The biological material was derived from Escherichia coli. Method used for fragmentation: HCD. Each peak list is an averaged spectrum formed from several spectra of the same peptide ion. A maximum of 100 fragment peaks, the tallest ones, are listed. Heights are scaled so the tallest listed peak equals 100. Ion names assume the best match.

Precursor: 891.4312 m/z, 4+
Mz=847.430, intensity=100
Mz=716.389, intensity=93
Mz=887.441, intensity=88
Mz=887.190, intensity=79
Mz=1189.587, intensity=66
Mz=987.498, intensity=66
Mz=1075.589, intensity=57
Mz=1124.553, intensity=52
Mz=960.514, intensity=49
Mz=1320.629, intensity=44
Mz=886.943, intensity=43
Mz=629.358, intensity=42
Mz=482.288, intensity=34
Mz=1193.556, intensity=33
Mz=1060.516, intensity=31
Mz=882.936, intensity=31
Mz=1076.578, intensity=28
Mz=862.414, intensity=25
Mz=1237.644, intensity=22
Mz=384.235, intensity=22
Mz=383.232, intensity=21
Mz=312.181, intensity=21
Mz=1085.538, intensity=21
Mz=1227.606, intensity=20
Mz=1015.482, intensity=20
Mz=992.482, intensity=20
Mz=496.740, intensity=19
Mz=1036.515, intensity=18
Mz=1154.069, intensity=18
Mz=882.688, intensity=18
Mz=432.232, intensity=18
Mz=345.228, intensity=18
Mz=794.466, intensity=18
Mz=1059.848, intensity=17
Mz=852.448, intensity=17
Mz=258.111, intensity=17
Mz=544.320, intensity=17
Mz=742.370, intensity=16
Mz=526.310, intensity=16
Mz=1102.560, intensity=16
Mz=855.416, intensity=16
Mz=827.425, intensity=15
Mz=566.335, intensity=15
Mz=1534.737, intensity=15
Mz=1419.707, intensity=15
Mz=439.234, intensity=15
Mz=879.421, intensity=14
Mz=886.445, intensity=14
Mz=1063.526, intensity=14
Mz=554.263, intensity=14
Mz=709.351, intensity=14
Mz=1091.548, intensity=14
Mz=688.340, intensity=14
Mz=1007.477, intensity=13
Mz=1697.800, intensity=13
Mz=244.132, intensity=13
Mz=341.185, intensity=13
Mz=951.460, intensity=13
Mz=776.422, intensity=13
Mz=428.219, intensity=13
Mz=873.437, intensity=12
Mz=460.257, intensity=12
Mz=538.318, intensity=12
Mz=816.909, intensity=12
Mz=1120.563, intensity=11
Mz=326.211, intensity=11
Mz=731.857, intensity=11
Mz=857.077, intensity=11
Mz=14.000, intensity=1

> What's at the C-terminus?
Arginine [R].

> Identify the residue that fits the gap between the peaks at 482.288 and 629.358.
The distance between the peaks is 147.070, which fits the residue mass of phenylalanine (F), 147.068.

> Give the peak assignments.
847.43 (y7), 716.39 (y6), 887.44 (precursor-NH3++++ isotope), 887.19 (precursor-NH3++++), 1189.59 (y10), 960.51 (y8), 1320.63 (y11), 886.94 (precursor-H2O++++), 629.36 (y5), 482.29 (y4), 312.18 (y2), 1085.54 (y19++), 1227.61 (y21++), 992.48 (y17++), 496.74 (b9-H2O++), 1154.07 (y20++), 1059.85 (y28+++), 258.11 (b2), 1102.56 (y29+++), 855.42 (b8-H2O), 1534.74 (y13), 1419.71 (y12), 439.23 (b4-H2O), 1063.53 (b19-H2O++), 554.26 (b5-H2O), 1091.55 (b10-H2O), 688.34 (b12-H2O++), 1697.80 (y14), 873.44 (b8), 816.91 (b15-H2O++), 731.86 (b13-H2O++)

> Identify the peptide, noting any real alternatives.
1. EQKADMVAHVFHSVASKYDVMNDLMSFGIHR: 0.99

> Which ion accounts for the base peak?
That's y7 at m/z 847.430, in other words the last 7 residues (MSFGIHR), charge 1+.

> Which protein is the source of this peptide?
Ubiquinone/menaquinone biosynthesis C-methyltransferase UbiE (ubiE, P0A887), residues 19 to 49.

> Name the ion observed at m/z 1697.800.
m/z 1697.800 is due to y14, that is, the last 14 residues (YDVMNDLMSFGIHR), charge 1+.

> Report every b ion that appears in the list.
b2 and b8.